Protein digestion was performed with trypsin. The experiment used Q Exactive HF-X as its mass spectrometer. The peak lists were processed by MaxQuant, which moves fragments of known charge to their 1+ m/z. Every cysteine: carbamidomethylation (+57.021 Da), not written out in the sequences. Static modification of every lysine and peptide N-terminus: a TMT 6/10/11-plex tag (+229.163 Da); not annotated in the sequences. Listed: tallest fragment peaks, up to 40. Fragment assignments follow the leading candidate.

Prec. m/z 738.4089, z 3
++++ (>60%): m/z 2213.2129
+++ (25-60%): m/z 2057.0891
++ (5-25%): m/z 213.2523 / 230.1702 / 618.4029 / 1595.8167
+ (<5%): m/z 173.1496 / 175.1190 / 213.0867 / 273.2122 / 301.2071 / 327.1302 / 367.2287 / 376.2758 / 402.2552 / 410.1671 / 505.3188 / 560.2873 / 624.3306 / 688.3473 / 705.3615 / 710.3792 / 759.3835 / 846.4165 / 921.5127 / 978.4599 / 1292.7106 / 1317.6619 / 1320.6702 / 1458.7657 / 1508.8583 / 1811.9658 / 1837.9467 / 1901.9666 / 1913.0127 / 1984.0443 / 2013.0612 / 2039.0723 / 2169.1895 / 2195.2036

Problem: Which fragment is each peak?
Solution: 376.2758 y1 +K | 505.3188 y2 +E | 618.4029 y3 +I | 921.5127 y6 +STD | 1508.8583 y9 +TKE | 1811.9658 y12 +SSE | 1913.0127 y13 +T | 301.2071 b1 +A | 402.2552 b2 +T | 705.3615 b5 +SSE | 1292.7106 b8 +TKE | 1595.8167 b11 +STD | 1837.9467 b13 +IE | 273.2122 a1 | 2213.2129 precursor | 230.1702 intact tag

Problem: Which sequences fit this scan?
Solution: ATSSETKESTDIEK
Confidence: 99%